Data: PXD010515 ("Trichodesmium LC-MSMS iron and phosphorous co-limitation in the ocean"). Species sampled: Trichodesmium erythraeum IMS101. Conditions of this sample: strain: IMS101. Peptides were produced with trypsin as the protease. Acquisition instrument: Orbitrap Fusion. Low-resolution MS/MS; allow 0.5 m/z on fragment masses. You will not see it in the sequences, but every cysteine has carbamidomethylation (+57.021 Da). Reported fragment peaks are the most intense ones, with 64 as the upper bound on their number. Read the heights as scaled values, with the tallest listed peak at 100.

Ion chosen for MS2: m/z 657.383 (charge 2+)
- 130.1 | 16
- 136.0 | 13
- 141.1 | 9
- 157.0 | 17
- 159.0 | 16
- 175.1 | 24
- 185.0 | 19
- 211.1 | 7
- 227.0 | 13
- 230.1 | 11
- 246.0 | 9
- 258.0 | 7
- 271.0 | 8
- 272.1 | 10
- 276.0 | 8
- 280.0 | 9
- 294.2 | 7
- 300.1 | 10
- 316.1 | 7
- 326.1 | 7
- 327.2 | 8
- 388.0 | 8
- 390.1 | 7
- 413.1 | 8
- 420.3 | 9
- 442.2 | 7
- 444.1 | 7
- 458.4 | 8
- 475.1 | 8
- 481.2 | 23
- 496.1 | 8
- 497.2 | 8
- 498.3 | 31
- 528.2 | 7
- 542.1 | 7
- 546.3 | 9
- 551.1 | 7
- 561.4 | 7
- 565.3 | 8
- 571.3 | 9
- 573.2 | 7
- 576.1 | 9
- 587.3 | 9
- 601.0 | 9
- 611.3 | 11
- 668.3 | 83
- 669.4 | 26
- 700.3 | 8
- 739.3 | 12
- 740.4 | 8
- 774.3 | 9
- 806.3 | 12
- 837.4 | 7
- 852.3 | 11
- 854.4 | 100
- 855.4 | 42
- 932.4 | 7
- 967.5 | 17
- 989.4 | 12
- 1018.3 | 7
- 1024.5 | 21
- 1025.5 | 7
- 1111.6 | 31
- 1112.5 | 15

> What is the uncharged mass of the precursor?
Multiplying (m/z − 1.00728) by 2 gives a neutral mass of 1312.751 Da.

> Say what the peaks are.
y(7) = 854.4; y(6) = 668.3; y(7) 13C = 855.4; y(4) = 498.3; y(10) = 1111.6; y(6) 13C = 669.4; y(1) or a(2) = 175.1; y(4)-NH3 = 481.2; y(9) = 1024.5; b(2)-H2O = 185.0; y(1)-H2O = 157.0; y(8) = 967.5; imm W = 159.0; y(10) 13C = 1112.5; y(5) = 611.3; b(3)-H2O = 272.1; y(2)-NH3 = 271.0; y(7)-NH3 = 837.4; y(9) 13C = 1025.5; b(5)-H2O = 442.2

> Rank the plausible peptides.
* TTSGLWGLPLLR | 0.99